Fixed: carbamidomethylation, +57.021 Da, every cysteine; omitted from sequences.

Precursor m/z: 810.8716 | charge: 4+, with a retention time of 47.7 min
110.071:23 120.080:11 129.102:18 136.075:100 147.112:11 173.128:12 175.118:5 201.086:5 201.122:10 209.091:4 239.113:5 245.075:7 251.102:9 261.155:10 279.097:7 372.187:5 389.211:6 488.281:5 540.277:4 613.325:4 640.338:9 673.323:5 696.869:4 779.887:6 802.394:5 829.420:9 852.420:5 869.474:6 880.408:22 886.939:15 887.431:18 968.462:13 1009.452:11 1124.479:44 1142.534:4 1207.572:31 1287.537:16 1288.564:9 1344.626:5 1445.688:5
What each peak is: 147.112 -> y1; 261.155 -> y2; 389.211 -> y3; 488.281 -> y4; 1207.572 -> y10; 1344.626 -> y11; 1445.688 -> y12; 779.887 -> y13^2+; 829.420 -> y14^2+; 886.939 -> y15^2+; 968.462 -> y16^2+; 129.102 -> y1-H2O; 372.187 -> y3-NH3; 209.091 -> b2-H2O; 880.408 -> b8-H2O; 1009.452 -> b9-H2O; 1124.479 -> b10-H2O; 1287.537 -> b11-H2O; 173.128 -> internal VT-CO; 201.086 -> internal EA; 201.122 -> internal VT; 239.113 -> internal TH; 245.075 -> internal DE; 251.102 -> internal DY-CO; 279.097 -> internal DY; 110.071 -> Imm-H; 120.080 -> Imm-F; 136.075 -> Imm-Y
Rank 1: EPVTRDEAEDYYDVITHPMDFQTVQNK - 0.90
Calculated mass: 3239.4717 Da; Precursor error: -4.4 ppm; Matched intensity: 85%; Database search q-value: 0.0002; Protein match: Tyrosine-protein kinase BAZ1B (BAZ1B, Q9UIG0); Neutral mass: 3239.457 Da

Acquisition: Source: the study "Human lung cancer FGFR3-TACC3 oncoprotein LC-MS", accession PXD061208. Biological source: Homo sapiens. RIPA lysis, anti-FLAG M2 bead immunoprecipitation, FASP trypsin digestion; nanoLC (C18, 60 min gradient) on Orbitrap Exploris 480 with FAIMS (-40/-60 V), DDA HCD, label-free. Sample details: strain: A549; material: cell lysate immunoprecipitate; genotype: FGFR3 overexpression; extract: anti-FLAG immunoprecipitation. For digestion, trypsin was used. For these measurements the instrument was Orbitrap Exploris 480 and fragmentation was done by HCD.